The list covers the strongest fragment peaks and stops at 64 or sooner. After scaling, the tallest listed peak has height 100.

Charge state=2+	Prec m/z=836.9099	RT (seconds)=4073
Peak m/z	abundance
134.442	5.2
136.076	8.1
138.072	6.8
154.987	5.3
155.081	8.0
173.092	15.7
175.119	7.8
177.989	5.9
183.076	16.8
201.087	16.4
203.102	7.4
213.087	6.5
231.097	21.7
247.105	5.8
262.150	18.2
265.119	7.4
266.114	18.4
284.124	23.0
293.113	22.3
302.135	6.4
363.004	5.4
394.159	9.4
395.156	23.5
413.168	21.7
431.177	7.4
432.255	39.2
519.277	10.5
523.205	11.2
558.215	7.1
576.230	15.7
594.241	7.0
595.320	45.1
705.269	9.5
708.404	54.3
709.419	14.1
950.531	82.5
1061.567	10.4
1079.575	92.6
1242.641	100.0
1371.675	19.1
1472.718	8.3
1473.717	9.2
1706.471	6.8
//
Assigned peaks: {"1242.641": "y10", "1079.575": "y9", "950.531": "y8", "708.404": "y6", "595.320": "y5", "432.255": "y4", "284.124": "b3-H2O", "293.113": "EY internal", "231.097": "TE internal", "413.168": "b4-H2O", "1371.675": "y11", "262.150": "y2", "183.076": "b2-H2O", "201.087": "b2", "576.230": "b5-H2O", "173.092": "a2", "523.205": "TEYE internal", "1061.567": "y9-H2O", "705.269": "b6-H2O", "394.159": "TEY internal", "1473.717": "y12 isotope", "1472.718": "y12", "136.076": "Imm-Y", "175.119": "y1", "203.102": "TE-CO internal", "431.177": "b4", "265.119": "EY-CO internal", "594.241": "b5", "213.087": "TE-H2O internal", "302.135": "b3"}
Top hit: EATEYEIELYGISR
How sure: confident, 99%
Next best: none
Calculated mass: 1671.7992 Da
Precursor mass error: +3.6 ppm
Share of listed intensity explained: 85%
Organism: Mus musculus
Neutral mass: 1671.805 Da
Order not shown by the fragments: E1-A2, I7-E8, G11-I12

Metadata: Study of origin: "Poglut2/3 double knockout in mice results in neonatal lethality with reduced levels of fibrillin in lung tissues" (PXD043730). Derived from Mus musculus. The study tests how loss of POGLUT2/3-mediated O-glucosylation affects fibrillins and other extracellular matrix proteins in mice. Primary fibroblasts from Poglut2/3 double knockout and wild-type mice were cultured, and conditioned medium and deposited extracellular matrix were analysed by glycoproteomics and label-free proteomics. For digestion, trypsin was used. Run on Q Exactive, fragmented with HCD.